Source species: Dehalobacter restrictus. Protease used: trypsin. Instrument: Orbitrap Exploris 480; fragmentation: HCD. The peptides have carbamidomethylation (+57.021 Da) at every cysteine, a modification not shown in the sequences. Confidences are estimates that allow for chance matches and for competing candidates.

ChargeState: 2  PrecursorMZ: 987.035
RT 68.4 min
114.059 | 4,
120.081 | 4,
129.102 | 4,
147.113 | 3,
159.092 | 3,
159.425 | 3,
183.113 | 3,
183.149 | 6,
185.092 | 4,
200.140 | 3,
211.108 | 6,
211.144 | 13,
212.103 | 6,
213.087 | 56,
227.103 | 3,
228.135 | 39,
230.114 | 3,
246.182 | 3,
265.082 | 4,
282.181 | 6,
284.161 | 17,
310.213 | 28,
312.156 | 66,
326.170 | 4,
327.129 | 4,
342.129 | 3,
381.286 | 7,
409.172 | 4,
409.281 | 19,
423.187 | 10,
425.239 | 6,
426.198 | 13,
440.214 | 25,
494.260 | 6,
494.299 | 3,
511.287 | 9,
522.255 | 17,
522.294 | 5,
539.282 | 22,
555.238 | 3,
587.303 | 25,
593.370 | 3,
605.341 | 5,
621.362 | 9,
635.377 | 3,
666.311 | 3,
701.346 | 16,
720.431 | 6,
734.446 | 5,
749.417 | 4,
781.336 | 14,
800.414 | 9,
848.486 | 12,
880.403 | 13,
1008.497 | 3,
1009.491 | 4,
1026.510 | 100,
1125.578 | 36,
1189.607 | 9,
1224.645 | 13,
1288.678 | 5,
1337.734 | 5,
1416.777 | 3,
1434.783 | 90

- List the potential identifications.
  LNPDVPLVVPEVNPEDVK
Confidence in the match: almost certain
Could also be: none in contention

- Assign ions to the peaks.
  y1-H2O at 129.102, y1 at 147.113, int PL-CO at 183.149, int PD-CO at 185.092, a2 at 200.140, b2-NH3 at 211.108, int PL at 211.144, int NP at 212.103, int PD at 213.087, int PE at 227.103, b2 at 228.135, y2 at 246.182, int VPL at 310.213, int PDV at 312.156, int VPE at 326.170, int NPD at 327.129, int PED at 342.129, int VPLV at 409.281, b4-NH3 at 423.187, int DVPL at 425.239, int NPDV at 426.198, b4 at 440.214, a5 at 511.287, b5-NH3 at 522.255, int PDVPL at 522.294, b5 at 539.282, y5 at 587.303, int PDVPLV at 621.362, int PLVVPE at 635.377, int PEVNPE at 666.311, y6 at 701.346, b7 at 749.417, y7 at 800.414, b8 at 848.486, y9-H2O at 1008.497, y9-NH3 at 1009.491, y9 at 1026.510, y10 at 1125.578, y11 at 1224.645, y12 at 1337.734, y13-H2O at 1416.777, y13 at 1434.783

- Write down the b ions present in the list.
  b2, b4, b5, b7 and b8.

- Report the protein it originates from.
  Aspartate-semialdehyde dehydrogenase (asd, A0A857DJ97), residues 98 to 115.

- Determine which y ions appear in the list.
  y1, y2, y5, y6, y7, y9, y10, y11, y12 and y13.